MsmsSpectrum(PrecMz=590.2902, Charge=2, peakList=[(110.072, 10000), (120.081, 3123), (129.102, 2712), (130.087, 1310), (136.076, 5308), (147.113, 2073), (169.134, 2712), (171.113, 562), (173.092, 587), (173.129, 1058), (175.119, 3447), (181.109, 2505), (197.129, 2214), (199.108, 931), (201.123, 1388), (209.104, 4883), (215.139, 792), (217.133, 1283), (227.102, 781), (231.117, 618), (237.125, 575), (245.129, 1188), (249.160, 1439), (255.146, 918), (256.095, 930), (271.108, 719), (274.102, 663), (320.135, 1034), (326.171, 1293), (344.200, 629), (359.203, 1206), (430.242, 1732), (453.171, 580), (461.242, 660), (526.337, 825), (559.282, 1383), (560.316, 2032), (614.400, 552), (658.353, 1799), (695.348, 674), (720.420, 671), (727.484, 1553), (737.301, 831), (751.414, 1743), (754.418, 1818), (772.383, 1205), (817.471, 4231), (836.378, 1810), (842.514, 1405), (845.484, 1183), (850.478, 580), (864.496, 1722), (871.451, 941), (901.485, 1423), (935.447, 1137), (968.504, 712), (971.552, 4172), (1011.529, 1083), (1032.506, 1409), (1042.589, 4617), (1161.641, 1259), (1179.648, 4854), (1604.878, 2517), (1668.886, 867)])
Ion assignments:
120.081,Imm-F
129.102,y1-H2O
130.087,y1-NH3
147.113,y1
217.133,a2
245.129,b2
344.200,b3
737.301,y6
772.383,y7-CH4SO
836.378,y7
871.451,y8-CH4SO
935.447,y8
968.504,y9-CH4SO
1032.506,y9
Best hit: FPVVDNVM(ox)DK
Confidence: 90%
PTMs: oxidation on M8; Monoisotopic mass: 1178.5642 Da; Error: +1.4 ppm; Explained intensity: 18%; Bond coverage: 5 of 9; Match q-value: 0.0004; Organism: Spodoptera frugiperda; Precursor neutral mass: 1178.566 Da; Residues whose order the peaks leave open: D5-D9

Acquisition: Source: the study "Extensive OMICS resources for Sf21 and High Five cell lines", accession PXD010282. Species in the dataset: Spodoptera frugiperda and Trichoplusia ni. Recorded for this sample: strain: Sf21; material: cells; extract: tryptic peptides, high pH reversed-phase prefractionated; method: MaxQuant Andromeda peak list, HCD FTMS. Proteins were subjected to digestion with trypsin. Fragments with a clear isotope pattern were recalculated as singly charged ions.